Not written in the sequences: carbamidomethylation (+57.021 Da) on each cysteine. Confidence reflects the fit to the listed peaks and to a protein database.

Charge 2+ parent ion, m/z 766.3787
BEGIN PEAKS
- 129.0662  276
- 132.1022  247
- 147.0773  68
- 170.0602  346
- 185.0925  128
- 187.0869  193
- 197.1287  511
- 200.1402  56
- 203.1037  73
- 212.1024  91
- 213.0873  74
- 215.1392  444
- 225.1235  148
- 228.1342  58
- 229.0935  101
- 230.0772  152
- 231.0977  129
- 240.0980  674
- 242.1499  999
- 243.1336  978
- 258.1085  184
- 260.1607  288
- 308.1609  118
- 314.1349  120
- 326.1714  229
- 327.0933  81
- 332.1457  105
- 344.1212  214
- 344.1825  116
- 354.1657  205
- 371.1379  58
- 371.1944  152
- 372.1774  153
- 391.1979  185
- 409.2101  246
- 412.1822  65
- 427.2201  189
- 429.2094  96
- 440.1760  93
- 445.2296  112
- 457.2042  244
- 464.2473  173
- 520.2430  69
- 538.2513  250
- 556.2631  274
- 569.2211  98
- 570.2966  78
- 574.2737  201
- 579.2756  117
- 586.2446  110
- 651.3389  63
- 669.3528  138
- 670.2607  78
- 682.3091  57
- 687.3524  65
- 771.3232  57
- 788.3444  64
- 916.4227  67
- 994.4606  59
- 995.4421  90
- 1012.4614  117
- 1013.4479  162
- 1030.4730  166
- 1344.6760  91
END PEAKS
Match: ELTTEIDNNIEQI (confidence 99%)
Modifications: none | Calculated mass: 1530.7413 Da | Precursor error: +1.0 ppm | Explained intensity: 51% | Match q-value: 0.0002 | Source protein: Keratin, type I cytoskeletal 10 (KRT10, P13645) | Residues: 346-358 | Measured neutral mass: 1530.743 Da | Stretches of unproven order: E1-L2, D7-N8, I10-E11
Assigned peaks: 132.1022 [y1 +I]; 260.1607 [y2 +Q]; 243.1336 [b2 +EL]; 344.1825 [b3 +T]; 445.2296 [b4 +T]; 574.2737 [b5 +E]; 687.3524 [b6 +I]; 916.4227 [b8 +DN]; 1030.4730 [b9 +N]; 242.1499 [y2-H2O]; 371.1944 [y3-H2O]; 372.1774 [y3-NH3]; 225.1235 [b2-H2O]; 326.1714 [b3-H2O]; 427.2201 [b4-H2O]; 556.2631 [b5-H2O]; 669.3528 [b6-H2O]; 1012.4614 [b9-H2O]; 1013.4479 [b9-NH3]; 215.1392 [a2]; 314.1349 [internal TTE-H2O]; 332.1457 [internal TTE]; 344.1212 [internal DNN]; 457.2042 [internal IDNN]

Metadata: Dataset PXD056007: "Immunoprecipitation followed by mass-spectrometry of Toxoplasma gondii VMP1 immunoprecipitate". Species of origin: Toxoplasma gondii RH. Recorded for this sample: strain: RH TIR1; material: tachyzoites grown in human foreskin fibroblasts; genotype: VMP1 auxin-inducible degron, HA-tagged; treatment: no auxin (IAA); time: 48 h post-infection; extract: anti-HA immunoprecipitate. Protein cleavage by trypsin. Setup: Q Exactive HF, HCD.